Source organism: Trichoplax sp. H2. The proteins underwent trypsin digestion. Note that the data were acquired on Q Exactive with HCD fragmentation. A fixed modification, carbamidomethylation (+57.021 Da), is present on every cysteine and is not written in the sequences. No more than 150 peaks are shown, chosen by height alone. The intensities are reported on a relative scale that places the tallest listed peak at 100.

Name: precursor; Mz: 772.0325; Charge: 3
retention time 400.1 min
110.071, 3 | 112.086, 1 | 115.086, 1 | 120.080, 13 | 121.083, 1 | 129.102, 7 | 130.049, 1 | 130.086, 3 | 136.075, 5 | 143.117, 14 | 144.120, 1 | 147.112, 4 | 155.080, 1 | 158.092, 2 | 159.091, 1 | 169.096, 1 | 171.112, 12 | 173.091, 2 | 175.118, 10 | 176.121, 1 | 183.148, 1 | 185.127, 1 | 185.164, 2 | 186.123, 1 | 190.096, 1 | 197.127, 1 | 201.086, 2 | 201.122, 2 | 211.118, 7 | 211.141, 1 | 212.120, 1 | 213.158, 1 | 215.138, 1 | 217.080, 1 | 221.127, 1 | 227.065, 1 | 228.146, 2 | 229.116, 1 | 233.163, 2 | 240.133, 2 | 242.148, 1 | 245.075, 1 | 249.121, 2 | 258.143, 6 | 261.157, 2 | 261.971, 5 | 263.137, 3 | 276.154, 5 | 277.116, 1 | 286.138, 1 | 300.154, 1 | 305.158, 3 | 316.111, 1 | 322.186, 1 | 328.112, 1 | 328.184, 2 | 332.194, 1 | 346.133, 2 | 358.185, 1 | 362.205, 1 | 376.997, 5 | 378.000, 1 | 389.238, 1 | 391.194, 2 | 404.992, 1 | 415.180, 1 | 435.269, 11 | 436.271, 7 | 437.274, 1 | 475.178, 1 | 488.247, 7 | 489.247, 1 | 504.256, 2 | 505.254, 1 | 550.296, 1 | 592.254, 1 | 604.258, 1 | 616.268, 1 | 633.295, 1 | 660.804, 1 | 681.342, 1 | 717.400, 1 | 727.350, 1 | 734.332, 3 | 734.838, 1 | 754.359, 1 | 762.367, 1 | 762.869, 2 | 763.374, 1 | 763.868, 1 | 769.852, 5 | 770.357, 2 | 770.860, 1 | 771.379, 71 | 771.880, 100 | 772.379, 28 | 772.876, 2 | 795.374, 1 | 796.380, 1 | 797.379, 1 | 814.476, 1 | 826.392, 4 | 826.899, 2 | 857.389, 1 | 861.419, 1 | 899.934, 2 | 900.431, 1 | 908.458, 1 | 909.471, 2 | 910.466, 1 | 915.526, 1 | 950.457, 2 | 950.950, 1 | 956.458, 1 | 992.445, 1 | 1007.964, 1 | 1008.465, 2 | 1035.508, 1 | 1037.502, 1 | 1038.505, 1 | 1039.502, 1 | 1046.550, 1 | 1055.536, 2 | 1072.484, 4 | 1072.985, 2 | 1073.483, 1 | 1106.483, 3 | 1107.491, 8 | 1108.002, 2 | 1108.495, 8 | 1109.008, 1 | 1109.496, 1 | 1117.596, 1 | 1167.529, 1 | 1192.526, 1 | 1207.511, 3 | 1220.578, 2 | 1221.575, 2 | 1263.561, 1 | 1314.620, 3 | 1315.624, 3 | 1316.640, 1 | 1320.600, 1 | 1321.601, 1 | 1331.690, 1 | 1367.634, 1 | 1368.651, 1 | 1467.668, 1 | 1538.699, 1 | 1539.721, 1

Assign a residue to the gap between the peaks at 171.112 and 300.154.
Measured gap 129.042 versus residue mass 129.043: a match to glutamate (E).

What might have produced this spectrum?
VAEDTFLAFITNREDNSDEK, 0.99

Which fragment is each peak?
147.11 y1 | 276.15 y2 | 592.25 y5 | 1207.51 y10 | 604.26 y10++ | 1320.60 y11 | 660.80 y11++ | 1467.67 y12 | 734.33 y12++ | 1538.70 y13 | 769.85 y13++ | 826.39 y14++ | 899.93 y15++ | 950.46 y16++ | 1007.96 y17++ | 1072.48 y18++ | 171.11 b2 | 300.15 b3 | 415.18 b4 | 129.10 y1-H2O | 130.09 y1-NH3 | 258.14 y2-H2O | 143.12 a2 | 316.11 internal AED | 332.19 internal FLA | 362.21 internal TFL | 112.09 imm R-NH3 | 120.08 imm F | 121.08 imm F M+1 | 144.12 a2 M+1 | 734.84 y12++ M+1 | 770.36 y13++ M+1 | 770.86 y13++ M+2 | 826.90 y14++ M+1 | 900.43 y15++ M+1 | 950.95 y16++ M+1 | 1008.47 y17++ M+1 | 1072.99 y18++ M+1 | 1073.48 y18++ M+2 | 1321.60 y11 M+1
Probably co-isolated: ARFEELNMDLFR/2 at m/z 770.88, with 175.12 y1 | 228.15 b2 | 322.19 y2 | 435.27 y3 | 504.26 b4 | 550.30 y4 | 633.30 b5 | 795.37 y6 | 908.46 y7 | 1037.50 y8 | 1106.48 b9